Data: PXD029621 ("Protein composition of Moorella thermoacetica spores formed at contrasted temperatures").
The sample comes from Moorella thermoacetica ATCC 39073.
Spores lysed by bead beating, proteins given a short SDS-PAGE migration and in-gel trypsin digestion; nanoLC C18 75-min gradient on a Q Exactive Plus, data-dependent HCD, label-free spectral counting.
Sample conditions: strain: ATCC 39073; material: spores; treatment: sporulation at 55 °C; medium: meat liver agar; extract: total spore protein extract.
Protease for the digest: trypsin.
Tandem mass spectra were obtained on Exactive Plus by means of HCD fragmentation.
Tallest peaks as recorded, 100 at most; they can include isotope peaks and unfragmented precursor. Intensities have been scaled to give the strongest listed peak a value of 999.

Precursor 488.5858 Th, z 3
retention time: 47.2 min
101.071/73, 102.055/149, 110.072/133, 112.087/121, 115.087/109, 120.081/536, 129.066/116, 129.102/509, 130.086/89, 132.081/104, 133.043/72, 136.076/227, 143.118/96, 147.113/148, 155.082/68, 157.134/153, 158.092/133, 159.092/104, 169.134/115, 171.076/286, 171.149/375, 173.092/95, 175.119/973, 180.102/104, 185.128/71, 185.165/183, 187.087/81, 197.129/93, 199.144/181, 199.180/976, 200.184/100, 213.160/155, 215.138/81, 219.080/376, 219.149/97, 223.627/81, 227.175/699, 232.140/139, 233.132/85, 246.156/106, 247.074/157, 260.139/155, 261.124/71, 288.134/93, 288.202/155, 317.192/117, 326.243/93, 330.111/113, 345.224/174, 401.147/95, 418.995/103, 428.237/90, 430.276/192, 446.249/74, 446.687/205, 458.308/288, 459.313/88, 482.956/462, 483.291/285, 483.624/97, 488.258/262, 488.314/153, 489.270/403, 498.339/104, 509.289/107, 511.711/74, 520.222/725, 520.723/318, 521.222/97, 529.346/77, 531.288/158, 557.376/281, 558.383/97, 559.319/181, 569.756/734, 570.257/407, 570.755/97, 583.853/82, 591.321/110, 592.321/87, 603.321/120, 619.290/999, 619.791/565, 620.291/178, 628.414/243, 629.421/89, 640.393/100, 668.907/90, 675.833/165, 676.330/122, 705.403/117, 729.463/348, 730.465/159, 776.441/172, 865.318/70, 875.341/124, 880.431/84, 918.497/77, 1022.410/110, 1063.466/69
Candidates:
1. LLVVFGC[Carbamidomethyl]GGDRDR | near certain
PTMs: carbamidomethylation on C7
Formula: C62H102N20O19S
Calculated monoisotopic mass: 1462.7351 Da
Precursor mass error: +0.3 ppm
Explained intensity: 44%
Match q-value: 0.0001
Measured neutral mass: 1462.736 Da
Order not shown by the fragments: G6-D10, R11-D12
Labelled peaks: 112.087: Imm-R-NH3, 120.081: Imm-F, 133.043: Imm-C(cam), 158.092: y1-NH3, 175.119: y1, 199.180: a2, 200.184: a2 13C, 223.627: y3 2+, 227.175: b2, 326.243: b3, 428.237: y3-H2O, 446.249: y3, 446.687: y8 2+, 511.711: y9-NH3 2+, 520.222: y9 2+, 520.723: y9 2+ 13C, 521.222: y9 2+ 13C2, 569.756: y10 2+, 570.257: y10 2+ 13C, 570.755: y10 2+ 13C2, 619.290: y11 2+, 619.791: y11 2+ 13C, 620.291: y11 2+ 13C2, 675.833: y12 2+, 676.330: y12 2+ 13C, 875.341: y8-NH3, 1022.410: y9-NH3